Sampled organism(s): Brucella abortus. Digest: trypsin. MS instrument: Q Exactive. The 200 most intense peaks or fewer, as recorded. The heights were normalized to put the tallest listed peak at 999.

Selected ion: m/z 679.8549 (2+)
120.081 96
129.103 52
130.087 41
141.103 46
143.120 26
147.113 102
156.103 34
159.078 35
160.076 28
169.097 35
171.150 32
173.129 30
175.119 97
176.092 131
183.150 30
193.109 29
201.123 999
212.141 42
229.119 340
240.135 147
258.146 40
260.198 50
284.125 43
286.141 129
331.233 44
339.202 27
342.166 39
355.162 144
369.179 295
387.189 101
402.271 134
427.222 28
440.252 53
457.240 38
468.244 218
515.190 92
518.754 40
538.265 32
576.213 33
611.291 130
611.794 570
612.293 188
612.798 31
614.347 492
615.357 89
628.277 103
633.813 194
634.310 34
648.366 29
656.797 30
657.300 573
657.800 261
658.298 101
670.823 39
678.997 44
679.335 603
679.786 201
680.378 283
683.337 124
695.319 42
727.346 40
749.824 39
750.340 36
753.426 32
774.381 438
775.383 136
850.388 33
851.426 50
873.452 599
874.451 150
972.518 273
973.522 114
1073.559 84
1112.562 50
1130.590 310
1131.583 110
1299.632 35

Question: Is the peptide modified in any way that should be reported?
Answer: Modified: yes (carbamidomethylation on C7).

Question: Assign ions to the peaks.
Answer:
- 201.123: a_2
- 873.452: y_8
- 614.347: y_6
- 774.381: y_7
- 229.119: b_2
- 1130.590: y_11
- 369.179: b_4-H2O
- 972.518: y_9
- 468.244: b_5-H2O
- 874.451: y_8 iso1
- 355.162: int. PDAA
- 775.383: y_7 iso1
- 402.271: y_4
- 286.141: b_3
- 973.522: y_9 iso1
- 147.113: y_1
- 387.189: b_4
- 1073.559: y_10
- 129.103: y_1-H2O
- 260.198: y_2
- 331.233: y_3
- 284.125: int. PDA
- 130.087: y_1-NH3
- 727.346: b_7-H2O
- 258.146: a_3
- 159.078: int. GT

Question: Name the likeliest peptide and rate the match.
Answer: DIGTVVC(cam)PDAAIK
Est. probability: 0.99

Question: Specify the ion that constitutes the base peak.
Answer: The peak at m/z 201.123 is a_2: the first 2 residues (DI), charge 1+, minus CO.

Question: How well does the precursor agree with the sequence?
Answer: The expected m/z is 679.8529, making the error +3.0 ppm.